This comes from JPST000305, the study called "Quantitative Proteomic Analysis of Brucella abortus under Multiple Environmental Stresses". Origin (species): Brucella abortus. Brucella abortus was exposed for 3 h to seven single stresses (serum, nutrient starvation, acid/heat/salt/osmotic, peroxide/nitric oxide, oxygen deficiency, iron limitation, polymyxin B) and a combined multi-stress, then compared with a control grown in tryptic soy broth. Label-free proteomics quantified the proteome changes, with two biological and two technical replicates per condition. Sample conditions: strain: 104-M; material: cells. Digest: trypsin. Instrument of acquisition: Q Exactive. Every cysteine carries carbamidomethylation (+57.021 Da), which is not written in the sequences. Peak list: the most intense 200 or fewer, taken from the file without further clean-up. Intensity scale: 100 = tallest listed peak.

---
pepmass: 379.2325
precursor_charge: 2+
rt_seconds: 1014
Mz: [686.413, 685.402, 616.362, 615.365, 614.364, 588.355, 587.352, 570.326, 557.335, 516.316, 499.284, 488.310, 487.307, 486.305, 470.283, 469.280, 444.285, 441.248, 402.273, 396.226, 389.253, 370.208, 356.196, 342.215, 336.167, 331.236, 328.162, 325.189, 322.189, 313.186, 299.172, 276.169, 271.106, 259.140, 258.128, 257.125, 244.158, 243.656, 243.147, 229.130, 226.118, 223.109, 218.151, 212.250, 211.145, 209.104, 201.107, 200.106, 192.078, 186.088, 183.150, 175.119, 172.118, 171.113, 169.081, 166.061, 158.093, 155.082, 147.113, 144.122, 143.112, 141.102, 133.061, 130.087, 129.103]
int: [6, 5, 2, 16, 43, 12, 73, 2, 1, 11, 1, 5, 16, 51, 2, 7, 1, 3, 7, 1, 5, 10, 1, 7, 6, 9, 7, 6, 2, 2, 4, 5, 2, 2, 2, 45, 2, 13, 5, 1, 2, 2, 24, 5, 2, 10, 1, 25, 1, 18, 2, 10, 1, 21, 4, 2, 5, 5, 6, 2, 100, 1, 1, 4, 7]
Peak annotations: 147.113 [y1 +K]; 218.151 [y2 +A]; 331.236 [y3 +I]; 402.273 [y4 +A]; 516.316 [y5 +N]; 587.352 [y6 +A]; 171.113 [b2 +AV]; 356.196 [b4 +AN]; 129.103 [y1-H2O]; 130.087 [y1-NH3]; 570.326 [y6-NH3]; 257.125 [internal ANA]; 299.172 [internal NAI]; 370.208 [internal ANAI]; 172.118 [b2 iso1]; 258.128 [internal ANA iso1]; 588.355 [y6 iso1]
Proposed peptides:
1. AVANAIAK (99%)
PTMs: none | Elemental formula: C33H60N10O10 | Mass error: +1.4 ppm | Bond coverage: 6 of 7 | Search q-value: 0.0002 | Source protein: Omp28, immunoreactive 28 kDa outer membrane protein (omp28, F8WJR8) | Taxon: Brucella abortus | Residues whose order the peaks leave open: A1-V2